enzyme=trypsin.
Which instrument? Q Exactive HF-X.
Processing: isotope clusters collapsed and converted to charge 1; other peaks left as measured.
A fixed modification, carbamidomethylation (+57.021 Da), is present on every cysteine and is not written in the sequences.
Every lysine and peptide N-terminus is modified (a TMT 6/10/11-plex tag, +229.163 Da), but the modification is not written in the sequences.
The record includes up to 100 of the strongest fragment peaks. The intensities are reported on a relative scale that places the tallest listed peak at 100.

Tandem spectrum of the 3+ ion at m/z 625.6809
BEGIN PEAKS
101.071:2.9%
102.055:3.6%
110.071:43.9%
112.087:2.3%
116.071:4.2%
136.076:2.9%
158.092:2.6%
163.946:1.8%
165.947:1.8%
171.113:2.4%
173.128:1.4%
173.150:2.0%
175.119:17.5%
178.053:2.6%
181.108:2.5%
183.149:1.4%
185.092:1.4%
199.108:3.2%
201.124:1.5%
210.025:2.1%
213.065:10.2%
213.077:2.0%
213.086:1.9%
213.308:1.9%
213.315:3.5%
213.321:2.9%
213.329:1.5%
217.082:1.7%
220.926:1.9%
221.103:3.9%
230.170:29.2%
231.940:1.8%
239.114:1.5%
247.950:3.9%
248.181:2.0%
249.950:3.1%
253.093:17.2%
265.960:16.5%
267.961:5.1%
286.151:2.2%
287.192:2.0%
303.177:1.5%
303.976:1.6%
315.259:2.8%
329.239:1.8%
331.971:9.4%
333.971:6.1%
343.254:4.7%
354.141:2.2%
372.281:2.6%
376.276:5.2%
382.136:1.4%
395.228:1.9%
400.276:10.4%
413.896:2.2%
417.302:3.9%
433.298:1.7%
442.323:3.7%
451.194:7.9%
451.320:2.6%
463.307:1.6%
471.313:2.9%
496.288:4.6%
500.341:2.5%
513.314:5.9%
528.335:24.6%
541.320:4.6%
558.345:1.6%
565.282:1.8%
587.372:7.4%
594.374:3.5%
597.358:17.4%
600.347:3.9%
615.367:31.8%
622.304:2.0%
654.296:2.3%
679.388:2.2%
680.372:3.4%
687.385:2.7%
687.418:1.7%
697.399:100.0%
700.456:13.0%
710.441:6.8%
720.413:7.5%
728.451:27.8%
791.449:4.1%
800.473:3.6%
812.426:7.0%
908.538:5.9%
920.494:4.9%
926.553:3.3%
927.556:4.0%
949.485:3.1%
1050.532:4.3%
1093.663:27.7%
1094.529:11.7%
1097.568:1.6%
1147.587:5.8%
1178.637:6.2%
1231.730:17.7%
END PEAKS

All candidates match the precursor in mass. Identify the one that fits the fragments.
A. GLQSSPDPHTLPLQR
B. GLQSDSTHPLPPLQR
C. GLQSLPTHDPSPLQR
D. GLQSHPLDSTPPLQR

C, sequence GLQSLPTHDPSPLQR. b and y ions matched to peaks: 7 for A, 7 for B, 16 for C and 7 for D.

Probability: 99%
Marked peaks: immonium Q (101.071), immonium H (110.071), immonium R-NH3 (112.087), y1-NH3 (158.092), int PT-CO (171.113), int SL-CO (173.128), y1 (175.119), int PS (185.092), int PT (199.108), int SL (201.124), int DP (213.086), int TH-H2O (221.103), whole tag (230.170), int TH (239.114), int HD (253.093), y2-NH3 (286.151), b1 (287.192), y2 (303.177), int THD (354.141), a2 (372.281), int PSPL (395.228), b2 (400.276), int PTHD (451.194), y4-NH3 (496.288), a3 (500.341), y4 (513.314), b3 (528.335), a4 (587.372), b4-H2O (597.358), y5 (600.347), b4 (615.367), y6-H2O (679.388), y6-NH3 (680.372), y6 (697.399), a5 (700.456), b5-H2O (710.441), b5 (728.451), y7 (812.426), b7-H2O (908.538), b7 (926.553), y8 (949.485), y9 (1050.532), y10 (1147.587), b9 (1178.637)